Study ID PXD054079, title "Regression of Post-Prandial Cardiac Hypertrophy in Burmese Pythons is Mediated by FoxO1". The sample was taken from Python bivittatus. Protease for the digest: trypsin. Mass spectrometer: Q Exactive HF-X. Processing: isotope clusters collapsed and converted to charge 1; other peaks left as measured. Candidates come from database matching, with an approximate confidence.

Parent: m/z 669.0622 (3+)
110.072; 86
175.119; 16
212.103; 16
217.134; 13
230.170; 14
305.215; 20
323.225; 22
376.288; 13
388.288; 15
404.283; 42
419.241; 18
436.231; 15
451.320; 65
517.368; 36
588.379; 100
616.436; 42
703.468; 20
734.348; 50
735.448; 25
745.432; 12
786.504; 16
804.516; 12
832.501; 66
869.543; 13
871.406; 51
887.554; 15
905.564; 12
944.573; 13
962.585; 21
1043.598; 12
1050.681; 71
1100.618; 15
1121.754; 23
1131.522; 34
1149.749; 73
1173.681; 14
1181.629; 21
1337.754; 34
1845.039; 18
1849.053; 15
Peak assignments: y_1 (451.32), y_2 (588.38), y_3 (735.45), y_4 (832.50), y_6 (1043.60), y_7 (1100.62), b_1 (404.28), b_2 (517.37), b_3 (616.44), b_4 (703.47), b_5 (804.52), b_6 (905.56), b_7 (962.59), b_9 (1173.68), b_5-H2O (786.50), b_6-H2O (887.55), b_7-H2O (944.57), a_1 (376.29), int PN (212.10), immonium H (110.07), whole tag (305.22)
Proposed sequence: [+304.2071]-VIVSTTGPNPFHK[+304.2071]
Estimated confidence: near certain
PTMs: a TMTpro tag on the N-terminus and a TMTpro tag on K13
Precursor mass error: -0.3 ppm
Intensity explained: 56%
Cleavages seen: 11 of 12
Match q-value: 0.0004
Taxon: Python bivittatus
Observed mass: 2004.165 Da
Order not fixed by the main ion series: P8-N9